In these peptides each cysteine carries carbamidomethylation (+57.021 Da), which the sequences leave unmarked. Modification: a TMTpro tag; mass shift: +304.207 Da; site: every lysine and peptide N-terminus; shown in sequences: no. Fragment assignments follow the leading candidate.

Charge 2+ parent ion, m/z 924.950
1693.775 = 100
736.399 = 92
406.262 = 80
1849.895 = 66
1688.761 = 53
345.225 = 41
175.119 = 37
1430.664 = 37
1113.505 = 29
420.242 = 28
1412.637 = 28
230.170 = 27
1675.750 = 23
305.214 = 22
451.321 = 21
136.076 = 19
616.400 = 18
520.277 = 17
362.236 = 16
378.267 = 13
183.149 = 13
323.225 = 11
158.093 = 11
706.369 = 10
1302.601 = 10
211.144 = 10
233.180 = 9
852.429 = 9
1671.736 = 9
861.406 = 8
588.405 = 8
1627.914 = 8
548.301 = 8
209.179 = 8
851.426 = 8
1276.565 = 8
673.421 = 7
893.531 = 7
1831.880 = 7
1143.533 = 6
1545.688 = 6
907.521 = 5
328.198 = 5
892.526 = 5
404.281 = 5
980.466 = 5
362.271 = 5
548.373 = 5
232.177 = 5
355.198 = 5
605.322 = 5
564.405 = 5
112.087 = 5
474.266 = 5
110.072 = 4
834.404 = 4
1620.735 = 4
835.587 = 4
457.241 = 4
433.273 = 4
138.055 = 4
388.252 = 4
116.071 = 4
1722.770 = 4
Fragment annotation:
y1 175.12
y3 345.23
y4 474.27
y6 736.40
y7 851.43
y8 980.47
y9 1143.53
b1 420.24
b2 548.30
b3 605.32
b4 706.37
b7 1113.51
b8 1276.57
y1-17 158.09
y3-17 328.20
y4-17 457.24
y7-17 834.40
y12-17 1412.64
Imm-R-17 112.09
Imm-Y 136.08
cleaved tag 305.21
Ranking:
  DQGTYEDYVEGLR: 99%
Calculated mass: 1847.8862 Da
Explained intensity: 36%
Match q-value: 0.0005
Protein match: Myosin light polypeptide 6 (MYL6, P60660)
Position in protein: 82-94
Protein's organism: Homo sapiens

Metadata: Taxonomy: Homo sapiens. Enzyme used for proteolysis: trypsin. Data were collected on Q Exactive HF-X. The peak lists were processed by MaxQuant, which moves fragments of known charge to their 1+ m/z.